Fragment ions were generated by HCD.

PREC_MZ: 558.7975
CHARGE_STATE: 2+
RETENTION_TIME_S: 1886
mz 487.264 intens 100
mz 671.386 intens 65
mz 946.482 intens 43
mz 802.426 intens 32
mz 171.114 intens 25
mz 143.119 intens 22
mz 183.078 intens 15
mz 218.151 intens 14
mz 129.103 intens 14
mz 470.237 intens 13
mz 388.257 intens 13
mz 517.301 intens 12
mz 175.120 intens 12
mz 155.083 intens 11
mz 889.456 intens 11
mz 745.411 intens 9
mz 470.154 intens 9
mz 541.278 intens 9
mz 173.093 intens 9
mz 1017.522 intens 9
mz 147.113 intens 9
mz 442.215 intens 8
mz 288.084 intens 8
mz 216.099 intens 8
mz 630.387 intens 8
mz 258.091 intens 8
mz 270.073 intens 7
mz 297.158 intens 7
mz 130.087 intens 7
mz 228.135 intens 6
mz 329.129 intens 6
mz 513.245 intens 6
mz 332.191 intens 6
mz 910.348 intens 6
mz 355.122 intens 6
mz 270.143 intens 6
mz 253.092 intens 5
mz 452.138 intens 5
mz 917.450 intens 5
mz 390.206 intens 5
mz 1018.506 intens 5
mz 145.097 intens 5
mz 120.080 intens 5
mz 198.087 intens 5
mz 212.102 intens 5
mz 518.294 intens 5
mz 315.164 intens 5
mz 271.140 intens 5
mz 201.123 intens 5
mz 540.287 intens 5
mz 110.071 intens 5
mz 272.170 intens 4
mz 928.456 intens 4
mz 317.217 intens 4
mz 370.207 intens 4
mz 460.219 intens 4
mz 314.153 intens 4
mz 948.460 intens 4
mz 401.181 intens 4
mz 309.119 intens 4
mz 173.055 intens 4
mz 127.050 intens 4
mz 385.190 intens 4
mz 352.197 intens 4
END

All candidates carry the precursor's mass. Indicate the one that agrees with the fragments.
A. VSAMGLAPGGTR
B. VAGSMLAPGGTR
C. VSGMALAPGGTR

Result: B, VAGSMLAPGGTR. How many b and y ions match? 5 for A, 10 for B and 5 for C.

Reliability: 99%
Interpreted peaks: 143.119 -> a(2), 155.083 -> internal-PG, 171.114 -> b(2), 175.120 -> y(1), 198.087 -> internal-AGS-H2O, 212.102 -> internal-PGG, 216.099 -> internal-AGS, 228.135 -> b(3), 271.140 -> y(6)-NH3^2, 297.158 -> b(4)-H2O, 315.164 -> b(4), 470.237 -> y(5)-NH3, 487.264 -> y(5), 540.287 -> y(6)-H2O, 541.278 -> b(6)-H2O, 671.386 -> y(7), 802.426 -> y(8), 889.456 -> y(9), 946.482 -> y(10), 1017.522 -> y(11)
Another precursor seems to contribute: EAGDDLEAVAK (2+), giving 147.113 -> y(1), 218.151 -> y(2), 388.257 -> y(4), 517.301 -> y(5), 630.387 -> y(6), 745.411 -> y(7)